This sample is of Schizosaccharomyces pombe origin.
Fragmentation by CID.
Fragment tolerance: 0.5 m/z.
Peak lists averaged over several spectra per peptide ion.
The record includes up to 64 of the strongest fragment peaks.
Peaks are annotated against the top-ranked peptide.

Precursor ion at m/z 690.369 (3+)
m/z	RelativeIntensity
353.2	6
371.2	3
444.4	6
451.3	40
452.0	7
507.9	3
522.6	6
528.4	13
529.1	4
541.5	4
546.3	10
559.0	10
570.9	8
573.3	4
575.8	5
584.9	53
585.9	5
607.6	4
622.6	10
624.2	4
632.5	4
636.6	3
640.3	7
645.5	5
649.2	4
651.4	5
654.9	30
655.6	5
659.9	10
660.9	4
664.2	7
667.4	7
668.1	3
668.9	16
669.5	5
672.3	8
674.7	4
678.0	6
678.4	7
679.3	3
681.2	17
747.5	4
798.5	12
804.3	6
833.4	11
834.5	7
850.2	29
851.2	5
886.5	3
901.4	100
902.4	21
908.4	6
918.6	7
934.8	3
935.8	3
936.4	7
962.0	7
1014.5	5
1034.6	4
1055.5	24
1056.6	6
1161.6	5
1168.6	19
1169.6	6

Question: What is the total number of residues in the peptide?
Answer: The peptide has 21 residues.

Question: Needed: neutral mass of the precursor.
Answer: First m/z − 1.00728, then × 3: 2068.085 Da.

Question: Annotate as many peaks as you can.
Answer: b4-H2O at 353.2 | b4 at 371.2 | y9^2+ at 451.3 | y10^2+ at 507.9 | b11^2+ at 528.4 | b12^2+ at 584.9 | y12^2+ at 645.5 | b8 at 667.4 | y7 at 747.5 | y17^2+ at 850.2 | y9 at 901.4 | y9 isotope at 902.4 | b10 at 908.4 | y10 at 1014.5 | b11 at 1055.5 | b11 isotope at 1056.6 | y11 at 1161.6 | b12 at 1168.6 | b12 isotope at 1169.6

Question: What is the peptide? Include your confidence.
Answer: EAGLPAGALQFIPGDAVEVSK
How sure: 0.99
Other possibilities: -

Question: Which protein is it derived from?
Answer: Probable delta-1-pyrroline-5-carboxylate dehydrogenase (SPBC24C6.04, O74766), residues 233 to 253.

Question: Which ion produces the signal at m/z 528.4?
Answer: It is b11^2+ at m/z 528.4: the first 11 residues (EAGLPAGALQF), charge 2+.

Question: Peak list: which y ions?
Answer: y7, y9, y10, y11, y12 and y17.